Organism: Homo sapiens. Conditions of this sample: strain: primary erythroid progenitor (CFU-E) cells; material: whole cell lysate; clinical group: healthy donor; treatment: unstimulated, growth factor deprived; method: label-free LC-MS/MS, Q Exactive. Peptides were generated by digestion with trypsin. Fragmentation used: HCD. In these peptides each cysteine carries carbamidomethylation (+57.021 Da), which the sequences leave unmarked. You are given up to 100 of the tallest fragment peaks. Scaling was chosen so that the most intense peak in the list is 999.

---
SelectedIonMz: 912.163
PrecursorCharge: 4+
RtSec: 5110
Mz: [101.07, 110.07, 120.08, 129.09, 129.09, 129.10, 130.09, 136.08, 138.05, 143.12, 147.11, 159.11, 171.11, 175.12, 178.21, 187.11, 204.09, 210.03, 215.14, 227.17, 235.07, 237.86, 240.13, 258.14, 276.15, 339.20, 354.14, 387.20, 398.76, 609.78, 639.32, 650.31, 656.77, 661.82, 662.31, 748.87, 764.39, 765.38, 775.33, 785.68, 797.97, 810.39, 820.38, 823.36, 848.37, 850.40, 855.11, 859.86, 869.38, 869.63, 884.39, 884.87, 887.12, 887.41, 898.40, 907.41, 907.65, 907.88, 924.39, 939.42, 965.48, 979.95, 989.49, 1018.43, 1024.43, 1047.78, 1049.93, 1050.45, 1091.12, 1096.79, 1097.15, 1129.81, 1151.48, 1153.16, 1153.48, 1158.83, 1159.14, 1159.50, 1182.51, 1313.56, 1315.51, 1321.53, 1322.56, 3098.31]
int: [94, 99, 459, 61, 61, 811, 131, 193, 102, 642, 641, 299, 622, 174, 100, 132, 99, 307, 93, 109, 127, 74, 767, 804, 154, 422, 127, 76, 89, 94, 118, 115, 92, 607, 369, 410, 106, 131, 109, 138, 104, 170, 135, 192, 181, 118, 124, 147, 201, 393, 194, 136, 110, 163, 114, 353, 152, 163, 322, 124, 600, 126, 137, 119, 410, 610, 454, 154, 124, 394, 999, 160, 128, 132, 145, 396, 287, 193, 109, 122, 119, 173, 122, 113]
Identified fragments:
147.11 y1 +K
276.15 y2 +E
764.39 y6
661.82 y11++
884.39 y15++
785.68 y20+++
1321.53 y23++ +GDD
1047.78 y28+++
1096.79 y29+++ +F
1129.81 y30+++ +V
1158.83 y31+++ +S
869.38 y31++++
1182.51 y32+++ +A
171.11 b2 +VA
258.14 b3 +S
939.42 b18++
129.10 y1-H2O
130.09 y1-NH3
609.78 y10-NH3++
775.33 y13-NH3++
240.13 b3-H2O
339.20 b4-H2O
1153.48 b22-NH3++
143.12 a2
907.41 precursor-H2O++++
907.65 precursor-NH3++++
159.11 internal-SV-CO
187.11 internal-SV
120.08 imm(F)
765.38 y6 isotope
869.63 y31++++ isotope
Ranking:
* VASVFANADKGDDEKNTDNSEDSRAEDNFNLEK picked at isotope +1: 85%
Modifications: none; Cleavages seen: 12 of 32; Source protein: Protein polybromo-1 (PBRM1, Q86U86); Organism: Homo sapiens; Precursor neutral mass: 3644.623 Da (M+1 peak)